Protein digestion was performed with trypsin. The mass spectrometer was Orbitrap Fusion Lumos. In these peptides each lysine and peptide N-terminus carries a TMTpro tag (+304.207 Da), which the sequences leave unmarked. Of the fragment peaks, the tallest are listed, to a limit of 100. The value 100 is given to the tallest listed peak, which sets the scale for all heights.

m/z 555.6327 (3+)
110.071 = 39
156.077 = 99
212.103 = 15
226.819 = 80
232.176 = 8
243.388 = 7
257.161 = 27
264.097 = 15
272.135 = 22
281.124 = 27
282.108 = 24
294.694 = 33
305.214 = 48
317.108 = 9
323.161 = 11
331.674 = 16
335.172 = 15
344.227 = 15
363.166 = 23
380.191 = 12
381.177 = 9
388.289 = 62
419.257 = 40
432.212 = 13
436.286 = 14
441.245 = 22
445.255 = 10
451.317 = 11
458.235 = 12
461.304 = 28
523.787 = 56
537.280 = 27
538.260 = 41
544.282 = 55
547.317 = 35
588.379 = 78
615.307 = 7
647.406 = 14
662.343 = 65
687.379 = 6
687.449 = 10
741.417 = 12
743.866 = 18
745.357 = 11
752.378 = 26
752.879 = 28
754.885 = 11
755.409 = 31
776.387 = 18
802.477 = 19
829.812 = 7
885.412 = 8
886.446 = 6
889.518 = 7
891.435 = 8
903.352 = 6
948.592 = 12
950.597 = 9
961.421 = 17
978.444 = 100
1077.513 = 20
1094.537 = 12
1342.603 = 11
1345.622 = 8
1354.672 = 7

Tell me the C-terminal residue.
Histidine (H).

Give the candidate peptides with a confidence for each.
NQDNSDVKH (high)

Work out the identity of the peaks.
110.071 (Imm-H) | 156.077 (y1) | 294.694 (y2^2+) | 305.214 (tag ion) | 317.108 (int(DNS)) | 344.227 (y3^2+) | 419.257 (b1) | 445.255 (y5^2+) | 547.317 (b2) | 588.379 (y2) | 615.307 (y8-NH3^2+) | 647.406 (int(DVK)) | 662.343 (b3) | 687.449 (y3) | 755.409 (b8^2+) | 776.387 (b4) | 802.477 (y4) | 961.421 (b6-NH3) | 978.444 (b6) | 1077.513 (b7)